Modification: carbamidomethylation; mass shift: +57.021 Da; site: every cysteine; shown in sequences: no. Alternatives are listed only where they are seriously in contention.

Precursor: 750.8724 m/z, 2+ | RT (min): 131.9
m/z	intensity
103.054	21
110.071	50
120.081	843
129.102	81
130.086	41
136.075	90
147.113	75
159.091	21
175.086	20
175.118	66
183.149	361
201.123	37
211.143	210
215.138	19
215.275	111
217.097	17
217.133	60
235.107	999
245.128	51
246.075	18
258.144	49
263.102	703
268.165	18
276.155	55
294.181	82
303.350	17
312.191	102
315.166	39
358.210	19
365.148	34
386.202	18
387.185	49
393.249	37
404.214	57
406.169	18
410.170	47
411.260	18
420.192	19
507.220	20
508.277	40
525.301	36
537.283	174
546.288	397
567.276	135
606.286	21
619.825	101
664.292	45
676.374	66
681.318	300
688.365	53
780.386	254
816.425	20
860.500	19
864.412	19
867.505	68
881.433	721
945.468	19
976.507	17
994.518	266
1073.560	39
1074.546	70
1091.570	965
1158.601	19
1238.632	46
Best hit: DFFPLTVNYQEK (confident)
Mods: none
Elemental formula: C71H101N15O21
Calculated monoisotopic mass: 1499.7296 Da
Matched intensity: 92%
Precursor neutral mass: 1499.730 Da
Assigned peaks:
y(1) 147.11
y(2) 276.16
y(3) 404.21
y(4) 567.28
y(5) 681.32
y(6) 780.39
y(7) 881.43
y(8) 994.52
y(9) 1091.57
y(9)^2 546.29
y(10) 1238.63
y(10)^2 619.83
b(2) 263.10
b(3) 410.17
b(4) 507.22
y(1)-H2O 129.10
y(1)-NH3 130.09
y(2)-H2O 258.14
y(3)-H2O 386.20
y(3)-NH3 387.19
y(5)-NH3 664.29
y(7)-NH3 864.41
y(8)-H2O 976.51
y(9)-H2O 1073.56
y(9)-NH3 1074.55
y(9)-H2O^2 537.28
a(2) 235.11
internal PL-CO 183.15
internal TV 201.12
internal PL 211.14
internal LT 215.14
internal FP-CO 217.13
internal FP 245.13
internal PLT-H2O 294.18
internal PLT 312.19
internal TVN 315.17
internal FPL 358.21
internal NYQ 406.17
internal PLTV 411.26
internal PLTVN 525.30
internal PLTVNY 688.37
F immonium 120.08
Y immonium 136.08

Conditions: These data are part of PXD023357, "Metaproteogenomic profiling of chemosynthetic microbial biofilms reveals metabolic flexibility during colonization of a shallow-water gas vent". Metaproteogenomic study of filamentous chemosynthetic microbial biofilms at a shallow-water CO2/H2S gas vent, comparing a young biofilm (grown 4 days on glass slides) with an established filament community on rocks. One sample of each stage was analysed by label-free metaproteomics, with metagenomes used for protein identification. Sample details: organism: microbial mat metagenome (Epsilon- and Gammaproteobacteria); material: filamentous microbial biofilm; setting: shallow-water marine gas vent, about 3 m depth; extract: total protein, Laemmli buffer and urea, in-gel trypsin digest; method: label-free nanoLC-MS/MS, C18, Q Exactive HF, data-dependent acquisition. Peptides were produced with trypsin as the protease.